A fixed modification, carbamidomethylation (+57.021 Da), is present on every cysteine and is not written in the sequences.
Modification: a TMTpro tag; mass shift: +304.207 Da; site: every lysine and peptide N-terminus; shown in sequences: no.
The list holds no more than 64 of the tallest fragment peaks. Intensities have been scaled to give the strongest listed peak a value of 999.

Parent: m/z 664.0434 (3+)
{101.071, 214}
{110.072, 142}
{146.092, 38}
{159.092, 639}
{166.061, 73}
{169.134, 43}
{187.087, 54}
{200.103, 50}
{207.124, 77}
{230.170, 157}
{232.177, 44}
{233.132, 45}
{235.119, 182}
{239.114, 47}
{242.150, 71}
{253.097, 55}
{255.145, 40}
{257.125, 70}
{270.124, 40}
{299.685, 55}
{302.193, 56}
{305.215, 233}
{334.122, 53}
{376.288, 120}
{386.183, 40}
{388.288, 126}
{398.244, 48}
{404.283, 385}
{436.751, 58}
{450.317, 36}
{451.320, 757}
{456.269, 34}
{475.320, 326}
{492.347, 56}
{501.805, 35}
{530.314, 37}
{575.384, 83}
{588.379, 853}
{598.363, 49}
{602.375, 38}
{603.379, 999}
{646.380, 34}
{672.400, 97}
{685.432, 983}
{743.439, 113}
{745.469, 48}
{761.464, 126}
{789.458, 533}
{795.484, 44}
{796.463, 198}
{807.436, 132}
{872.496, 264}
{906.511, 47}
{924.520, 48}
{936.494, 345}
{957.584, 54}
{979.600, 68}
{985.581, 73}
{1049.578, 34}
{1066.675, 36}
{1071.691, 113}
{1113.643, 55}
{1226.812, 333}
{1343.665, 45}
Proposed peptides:
  VAQWM[+15.9949]IQQPHK, probability 99%
PTMs: oxidation on M5
Chemical formula: C78[13C]14H146N20[15N]4O22S
Calculated mass: 1989.1115 Da
Precursor error: -1.6 ppm
Bonds covered: 9 of 10
Protein: Adenosine kinase (ADK, P55263)
Residues: 89-99
Observed mass: 1989.108 Da
Order taken from the database: none
Labelled peaks: 603.379 = b3 | 685.432 = y3 | 588.379 = y2 | 451.320 = y1 | 159.092 = Imm-W | 789.458 = b4 | 404.283 = b1 | 936.494 = b5 | 475.320 = b2 | 872.496 = b5-CH4SO | 305.215 = cleaved tag | 101.071 = Imm-Q | 796.463 = y4-NH3 | 235.119 = internal PH | 110.072 = Imm-H | 761.464 = a4 | 376.288 = a1 | 575.384 = a3 | 207.124 = internal PH-CO | 985.581 = b6-CH4SO | 242.150 = internal IQ | 257.125 = internal QQ | 1113.643 = b7-CH4SO | 334.122 = internal WM[+15.9949] | 200.103 = internal AQ | 924.520 = y5-NH3 | 795.484 = y4-H2O | 386.183 = internal AQW | 1049.578 = b6

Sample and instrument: Biological source: Homo sapiens. Secretome or cell samples prepared by SP3 with trypsin/LysC digestion, TMT or TMTpro labelling, and high-pH reversed-phase fractionation. Nano-LC C18 (50 cm) separation, data-dependent HCD on Q Exactive or Orbitrap Fusion Lumos. Sample details: strain: HepaRG. Digestion was done with trypsin.